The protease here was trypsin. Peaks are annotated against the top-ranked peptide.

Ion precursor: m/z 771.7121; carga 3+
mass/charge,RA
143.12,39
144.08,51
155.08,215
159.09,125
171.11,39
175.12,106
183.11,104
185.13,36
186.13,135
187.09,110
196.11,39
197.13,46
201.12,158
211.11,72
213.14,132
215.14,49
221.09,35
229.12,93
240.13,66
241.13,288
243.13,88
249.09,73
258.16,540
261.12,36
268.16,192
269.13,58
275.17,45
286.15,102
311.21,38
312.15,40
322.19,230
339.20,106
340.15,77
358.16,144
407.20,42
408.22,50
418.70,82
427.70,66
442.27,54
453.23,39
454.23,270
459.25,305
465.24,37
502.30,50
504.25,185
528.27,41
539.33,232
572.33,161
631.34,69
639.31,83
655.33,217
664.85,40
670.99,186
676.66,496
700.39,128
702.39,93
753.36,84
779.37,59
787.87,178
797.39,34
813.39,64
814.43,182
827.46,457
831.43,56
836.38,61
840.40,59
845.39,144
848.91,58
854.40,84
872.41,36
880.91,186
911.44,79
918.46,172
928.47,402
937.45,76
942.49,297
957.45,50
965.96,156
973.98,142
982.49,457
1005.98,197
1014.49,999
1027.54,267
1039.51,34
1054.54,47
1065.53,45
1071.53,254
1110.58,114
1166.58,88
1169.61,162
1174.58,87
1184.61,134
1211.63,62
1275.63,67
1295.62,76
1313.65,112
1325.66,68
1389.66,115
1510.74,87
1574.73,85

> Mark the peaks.
  159.09 Imm-W
  175.12 y1
  258.16 a2
  268.16 internal PGL
  286.15 b2
  322.19 y2
  339.20 internal PGLA
  454.23 internal PGLAD
  459.25 y3
  572.33 y4
  676.66 y18+++
  700.39 y5
  779.37 y13-NH3++
  787.87 y13++
  813.39 y14-CH4SO++
  814.43 y6
  836.38 y14-H2O++
  845.39 y14++
  848.91 y15-CH4SO++
  872.41 y15-NH3++
  880.91 y15++
  911.44 y7-NH3
  928.47 y7
  937.45 y16++
  957.45 y17-NH3++
  965.96 y17++
  982.49 y18-CH4SO++
  1005.98 y18-NH3++
  1014.49 y18++
  1027.54 y8
  1110.58 y9-CH4SO
  1174.58 y9
  1211.63 y10-CH4SO
  1275.63 y10
  1325.66 y11-CH4SO
  1389.66 y11
  1510.74 y13-CH4SO
  1574.73 y13

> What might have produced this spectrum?
WVPGLADGQNTM(+15.99)VNNQLHFR
Match probability: 99%